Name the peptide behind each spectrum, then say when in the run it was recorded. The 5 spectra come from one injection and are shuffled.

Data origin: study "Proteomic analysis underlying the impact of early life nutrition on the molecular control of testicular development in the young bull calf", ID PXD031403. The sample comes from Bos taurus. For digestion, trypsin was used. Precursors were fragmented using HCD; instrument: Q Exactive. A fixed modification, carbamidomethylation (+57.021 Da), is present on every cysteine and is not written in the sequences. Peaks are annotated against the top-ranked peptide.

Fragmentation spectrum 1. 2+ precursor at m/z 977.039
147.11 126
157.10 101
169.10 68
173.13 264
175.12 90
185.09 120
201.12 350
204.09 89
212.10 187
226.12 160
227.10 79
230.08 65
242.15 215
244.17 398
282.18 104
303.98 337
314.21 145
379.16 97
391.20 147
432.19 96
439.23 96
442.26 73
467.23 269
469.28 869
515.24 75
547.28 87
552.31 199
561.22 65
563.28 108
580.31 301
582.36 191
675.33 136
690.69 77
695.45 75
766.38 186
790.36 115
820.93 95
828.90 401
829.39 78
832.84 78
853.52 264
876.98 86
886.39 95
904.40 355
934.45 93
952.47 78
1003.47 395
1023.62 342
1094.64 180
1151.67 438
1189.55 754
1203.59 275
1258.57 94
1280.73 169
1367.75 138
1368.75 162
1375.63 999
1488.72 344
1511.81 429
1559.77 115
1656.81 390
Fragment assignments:
147.11: y1+
173.13: a2+
201.12: b2+
242.15: int(AGL)
244.17: y2+
314.21: b3+
442.26: b4+
469.28: y4+
582.36: y5+
695.45: y6+
853.52: y8+
876.98: y18++
1023.62: y10+
1094.64: y11+
1151.67: y12+
1280.73: y13+
1367.75: y14+
1368.75: y14+ 13C
1511.81: y16+
Hits:
* TVLQGSSEGAGLSALLPQPK - confident
Probably mixed in: SPNPALWWVNDQGDEVK [z=2] - b2+ 185.09, b5+ 467.23, b6+ 580.31, b7+ 766.38, y7+ 790.36, y8+ 904.40, b8+ 952.47, y9+ 1003.47, y10+ 1189.55, y11+ 1375.63, y12+ 1488.72, y14+ 1656.81
Eluted at 87.0 min

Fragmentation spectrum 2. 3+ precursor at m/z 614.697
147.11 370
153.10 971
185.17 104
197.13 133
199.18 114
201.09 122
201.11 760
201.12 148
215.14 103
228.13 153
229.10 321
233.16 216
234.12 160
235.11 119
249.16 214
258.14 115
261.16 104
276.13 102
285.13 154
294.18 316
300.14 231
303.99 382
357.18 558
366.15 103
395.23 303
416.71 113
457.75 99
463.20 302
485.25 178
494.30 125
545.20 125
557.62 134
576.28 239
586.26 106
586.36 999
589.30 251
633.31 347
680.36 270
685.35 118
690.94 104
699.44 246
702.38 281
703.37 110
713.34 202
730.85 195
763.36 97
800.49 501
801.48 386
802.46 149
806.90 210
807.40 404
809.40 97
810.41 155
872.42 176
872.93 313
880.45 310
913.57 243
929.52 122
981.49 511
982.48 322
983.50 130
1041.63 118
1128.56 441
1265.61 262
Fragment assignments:
147.11: y1+
233.16: a2+
258.14: y2-NH3+
261.16: b2+
586.36: y5+
589.30: b5+
685.35: b6-NH3+
699.44: y6+
702.38: b6+
800.49: y7+
913.57: y8+
929.52: b8+
1041.63: y9+
Hits:
* IFQEALVQITLPTLQK - confident
Eluted at 98.9 min

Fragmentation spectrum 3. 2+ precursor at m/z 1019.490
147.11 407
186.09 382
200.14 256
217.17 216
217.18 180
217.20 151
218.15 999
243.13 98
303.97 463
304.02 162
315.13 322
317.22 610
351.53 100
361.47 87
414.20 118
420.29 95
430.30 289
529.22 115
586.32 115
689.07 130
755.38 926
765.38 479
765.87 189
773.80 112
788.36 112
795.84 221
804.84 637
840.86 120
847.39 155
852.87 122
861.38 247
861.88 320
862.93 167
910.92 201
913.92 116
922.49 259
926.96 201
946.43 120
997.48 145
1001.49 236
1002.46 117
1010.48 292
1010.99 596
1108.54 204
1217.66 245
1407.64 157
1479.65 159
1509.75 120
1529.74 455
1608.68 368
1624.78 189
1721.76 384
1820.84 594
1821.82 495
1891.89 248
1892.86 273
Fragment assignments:
147.11: y1+
186.09: b2+
200.14: y2-H2O+
218.15: y2+
243.13: int(EI)
315.13: b3+
317.22: y3+
414.20: b4+
430.30: y4+
529.22: b5+
755.38: y13++
795.84: b14-H2O++
804.84: b14++
852.87: b15-NH3++
861.38: b15++
861.88: b15++ 13C
910.92: b16++
926.96: y16++
946.43: b17++
1010.48: p-H2O++
1010.99: p-NH3++
1217.66: y11+
1479.65: b13+
1509.75: y13+
1608.68: b14+
1624.78: y14+
1721.76: b15+
1820.84: b16+
1891.89: b17+
Hits:
* GQEVDYEGSRTQEEIVAK - confident
Eluted at 36.8 min

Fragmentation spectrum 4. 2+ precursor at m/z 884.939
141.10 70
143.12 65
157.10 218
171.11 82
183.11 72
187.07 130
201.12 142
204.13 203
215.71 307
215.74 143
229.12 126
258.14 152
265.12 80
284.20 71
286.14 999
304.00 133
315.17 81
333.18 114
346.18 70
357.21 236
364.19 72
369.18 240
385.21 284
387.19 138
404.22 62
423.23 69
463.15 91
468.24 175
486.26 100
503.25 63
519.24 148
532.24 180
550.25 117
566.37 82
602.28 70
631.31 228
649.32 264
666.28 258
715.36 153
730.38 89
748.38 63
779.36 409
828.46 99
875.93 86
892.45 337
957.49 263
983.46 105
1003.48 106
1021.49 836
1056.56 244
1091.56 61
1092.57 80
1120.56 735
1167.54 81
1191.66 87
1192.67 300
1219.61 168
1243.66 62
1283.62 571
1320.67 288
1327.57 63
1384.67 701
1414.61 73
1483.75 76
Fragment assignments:
157.10: b2+
183.11: int(VT-H2O)
187.07: int(GE)
201.12: int(VT)
204.13: y2+
229.12: int(EV)
258.14: a3+
265.12: int(TY)
286.14: b3+
315.17: y3-H2O+
346.18: int(VTY-H2O)
357.21: a4+
364.19: int(VTY)
385.21: b4+
387.19: y4-NH3+
404.22: y4+
463.15: int(M[+15.9949]DAE)
468.24: b5-H2O+
486.26: b5+
503.25: int(ELLM[+15.9949])
519.24: y5+
602.28: y6-CH4SO+
631.31: b6-H2O+
649.32: b6+
666.28: y6+
730.38: b7-H2O+
779.36: y7+
875.93: p-H2O++
892.45: y8+
957.49: y9-CH4SO+
1003.48: y9-H2O+
1021.49: y9+
1056.56: y10-CH4SO+
1120.56: y10+
1219.61: y11-CH4SO+
1283.62: y11+
1320.67: y12-CH4SO+
1384.67: y12+
Hits:
* VGEVTYVELLM[+15.9949]DAEGK - confident
Eluted at 93.4 min

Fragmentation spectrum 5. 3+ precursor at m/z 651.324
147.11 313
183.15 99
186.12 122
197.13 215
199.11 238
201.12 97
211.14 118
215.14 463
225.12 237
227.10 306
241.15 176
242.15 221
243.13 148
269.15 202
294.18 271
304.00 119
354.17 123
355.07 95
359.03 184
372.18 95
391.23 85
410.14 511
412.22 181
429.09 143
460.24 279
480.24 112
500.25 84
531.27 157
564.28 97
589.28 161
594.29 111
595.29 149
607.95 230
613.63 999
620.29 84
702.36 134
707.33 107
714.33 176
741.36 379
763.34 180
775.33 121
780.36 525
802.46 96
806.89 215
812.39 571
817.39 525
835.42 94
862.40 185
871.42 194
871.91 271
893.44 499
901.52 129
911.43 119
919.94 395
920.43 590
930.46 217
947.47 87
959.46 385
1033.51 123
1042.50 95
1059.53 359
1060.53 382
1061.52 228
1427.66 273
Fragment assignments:
147.11: y1+
183.15: a2+
211.14: b2+
294.18: y2+
412.22: int(PEGK)
594.29: y5+
613.63: y16+++
714.33: y12++
741.36: y6+
806.89: y14++
812.39: y7+
862.40: y15-H2O++
871.42: y15++
919.94: y16++
959.46: y8+
1427.66: y12+
Hits:
* IPEGKPENQFAFNGEFK - confident
Probably mixed in: EIEIDIEPTDK [z=2] - b2+ 243.13, y4+ 460.24, y5+ 589.28, y6+ 702.36, y7+ 817.39, y9+ 1059.53
Eluted at 62.6 min